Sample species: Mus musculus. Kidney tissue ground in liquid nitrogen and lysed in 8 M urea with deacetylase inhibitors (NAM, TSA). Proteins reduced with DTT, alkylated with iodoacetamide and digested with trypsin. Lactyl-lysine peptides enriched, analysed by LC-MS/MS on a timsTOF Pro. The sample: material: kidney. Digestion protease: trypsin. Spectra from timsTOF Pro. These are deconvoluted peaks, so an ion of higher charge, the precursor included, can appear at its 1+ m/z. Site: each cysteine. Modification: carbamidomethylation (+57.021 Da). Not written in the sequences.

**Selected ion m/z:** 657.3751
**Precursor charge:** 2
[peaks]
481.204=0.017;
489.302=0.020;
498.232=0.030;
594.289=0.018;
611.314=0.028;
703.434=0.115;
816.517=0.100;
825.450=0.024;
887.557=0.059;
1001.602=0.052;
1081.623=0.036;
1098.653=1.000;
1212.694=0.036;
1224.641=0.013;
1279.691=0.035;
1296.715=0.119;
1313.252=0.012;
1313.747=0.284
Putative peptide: TNPNAIK(hib)TIQK, fairly confident, 90%
Mods: hydroxyisobutyrylation on K7
Calculated monoisotopic mass: 1312.7351 Da
Intensity explained: 91%
Ions assigned: 1098.653 [y9] | 1313.747 [prec] | 703.434 [y5] | 816.517 [y6] | 887.557 [y7] | 1001.602 [y8] | 1212.694 [y10] | 1081.623 [y9-NH3] | 498.232 [b5] | 611.314 [b6] | 825.450 [b7] | 489.302 [y4] | 594.289 [b6-NH3] | 481.204 [b5-NH3]